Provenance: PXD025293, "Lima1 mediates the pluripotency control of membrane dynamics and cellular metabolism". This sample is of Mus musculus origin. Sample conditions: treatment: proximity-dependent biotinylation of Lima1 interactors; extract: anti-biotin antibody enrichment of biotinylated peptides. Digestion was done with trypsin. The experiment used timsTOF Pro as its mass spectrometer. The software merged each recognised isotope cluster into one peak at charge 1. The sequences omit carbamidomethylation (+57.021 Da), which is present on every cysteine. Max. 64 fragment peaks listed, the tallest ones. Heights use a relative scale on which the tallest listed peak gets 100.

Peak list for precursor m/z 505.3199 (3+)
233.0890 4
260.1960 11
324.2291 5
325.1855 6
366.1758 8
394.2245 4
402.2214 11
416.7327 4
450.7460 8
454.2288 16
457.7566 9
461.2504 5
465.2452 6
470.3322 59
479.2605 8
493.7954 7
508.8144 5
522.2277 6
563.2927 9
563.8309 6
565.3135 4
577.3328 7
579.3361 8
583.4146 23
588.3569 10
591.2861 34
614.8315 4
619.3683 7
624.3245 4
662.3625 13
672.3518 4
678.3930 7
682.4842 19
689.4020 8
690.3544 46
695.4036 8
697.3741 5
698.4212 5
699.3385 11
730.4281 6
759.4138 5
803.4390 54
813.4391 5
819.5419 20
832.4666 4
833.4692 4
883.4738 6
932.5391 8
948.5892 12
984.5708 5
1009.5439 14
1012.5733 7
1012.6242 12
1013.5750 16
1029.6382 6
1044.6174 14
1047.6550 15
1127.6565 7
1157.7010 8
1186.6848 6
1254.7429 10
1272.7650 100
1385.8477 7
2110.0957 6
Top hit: KLPQVEHVLPLLK - near certain
Modifications: none; Precursor error: -0.9 ppm; Matched intensity: 61%; Bonds covered: 10 of 12
Peak assignments:
233.0890 4 ?
260.1960 11 y_2
324.2291 5 int(LPL)
325.1855 6 int(PQV)
366.1758 8 int(VEH)
394.2245 4 ?
402.2214 11 ?
416.7327 4 b_7^2+
450.7460 8 ?
454.2288 16 int(PQVE)
457.7566 9 b_8-NH3^2+
461.2504 5 ?
465.2452 6 int(VEHV)
470.3322 59 y_4
479.2605 8 int(EHVL)
493.7954 7 ?
508.8144 5 ?
522.2277 6 ?
563.2927 9 ?
563.8309 6 ?
565.3135 4 ?
577.3328 7 ?
579.3361 8 ?
583.4146 23 y_5
588.3569 10 y_10^2+
591.2861 34 int(PQVEH)
614.8315 4 ?
619.3683 7 b_11-NH3^2+
624.3245 4 ?
662.3625 13 ?
672.3518 4 ?
678.3930 7 ?
682.4842 19 y_6
689.4020 8 ?
690.3544 46 int(PQVEHV)
695.4036 8 b_6
697.3741 5 ?
698.4212 5 ?
699.3385 11 ?
730.4281 6 ?
759.4138 5 ?
803.4390 54 ?
813.4391 5 ?
819.5419 20 y_7
832.4666 4 b_7
833.4692 4 ?
883.4738 6 ?
932.5391 8 ?
948.5892 12 y_8
984.5708 5 ?
1009.5439 14 ?
1012.5733 7 ?
1012.6242 12 ?
1013.5750 16 ?
1029.6382 6 y_9-H2O
1044.6174 14 b_9
1047.6550 15 y_9
1127.6565 7 ?
1157.7010 8 y_10-H2O
1186.6848 6 ?
1254.7429 10 b_11
1272.7650 100 y_11
1385.8477 7 y_12
2110.0957 6 ?